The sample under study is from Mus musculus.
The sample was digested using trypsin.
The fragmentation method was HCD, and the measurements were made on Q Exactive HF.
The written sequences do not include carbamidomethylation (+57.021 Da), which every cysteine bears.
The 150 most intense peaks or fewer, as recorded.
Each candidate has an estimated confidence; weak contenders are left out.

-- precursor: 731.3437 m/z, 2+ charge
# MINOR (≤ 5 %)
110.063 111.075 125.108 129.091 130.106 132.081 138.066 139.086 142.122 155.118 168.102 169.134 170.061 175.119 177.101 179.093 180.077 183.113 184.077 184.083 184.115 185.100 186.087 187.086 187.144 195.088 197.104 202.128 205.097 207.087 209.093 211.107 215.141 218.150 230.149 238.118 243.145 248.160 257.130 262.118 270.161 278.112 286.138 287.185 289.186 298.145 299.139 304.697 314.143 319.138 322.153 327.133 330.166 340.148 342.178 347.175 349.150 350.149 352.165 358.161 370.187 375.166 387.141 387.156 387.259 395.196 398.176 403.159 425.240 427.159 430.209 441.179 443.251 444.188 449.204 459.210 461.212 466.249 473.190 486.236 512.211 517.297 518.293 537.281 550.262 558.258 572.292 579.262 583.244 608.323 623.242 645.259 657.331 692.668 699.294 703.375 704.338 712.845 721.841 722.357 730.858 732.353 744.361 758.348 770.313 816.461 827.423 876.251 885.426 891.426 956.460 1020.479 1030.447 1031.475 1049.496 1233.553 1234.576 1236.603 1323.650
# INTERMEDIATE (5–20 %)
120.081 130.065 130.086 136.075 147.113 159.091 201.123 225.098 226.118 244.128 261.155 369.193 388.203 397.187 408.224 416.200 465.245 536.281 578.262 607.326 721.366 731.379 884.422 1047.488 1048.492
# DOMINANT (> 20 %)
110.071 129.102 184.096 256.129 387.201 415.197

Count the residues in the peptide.
Peptide length = 11 residues.

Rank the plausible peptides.
K[Succinyl]WYYNAAGFNK (very high, 99%)

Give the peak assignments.
147.11 y1; 261.16 y2; 408.22 y3; 465.25 y4; 536.28 y5; 721.37 y7; 884.42 y8; 1047.49 y9; 415.20 b2; 578.26 b3; 129.10 y1-H2O; 130.09 y1-NH3; 243.15 y2-H2O; 244.13 y2-NH3; 704.34 y7-NH3; 397.19 b2-H2O; 201.12 a1; 387.20 a2; 550.26 a3; 177.10 int. GF-CO; 186.09 int. NA; 205.10 int. GF; 262.12 int. FN; 278.11 int. YN; 299.14 int. YY-CO; 314.14 int. NAAG; 319.14 int. GFN; 322.15 int. WY-CO; 327.13 int. YY; 349.15 int. YNA; 350.15 int. WY; 441.18 int. YYN; 512.21 int. YYNA; 120.08 imm(F); 136.08 imm(Y); 159.09 imm(W); 130.11 y1-H2O iso1; 202.13 a1 iso1; 388.20 a2 iso1; 416.20 b2 iso1; 466.25 y4 iso1; 537.28 y5 iso1; 579.26 b3 iso1; 885.43 y8 iso1; 1048.49 y9 iso1; 1049.50 y9 iso2

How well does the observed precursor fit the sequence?
Computed m/z 731.3435, giving +0.3 ppm error.

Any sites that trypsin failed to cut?
None present.

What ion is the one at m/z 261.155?
m/z 261.155 is due to y2, that is, the last 2 residues (NK), charge 1+.

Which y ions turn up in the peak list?
y1, y2, y3, y4, y5, y7, y8 and y9.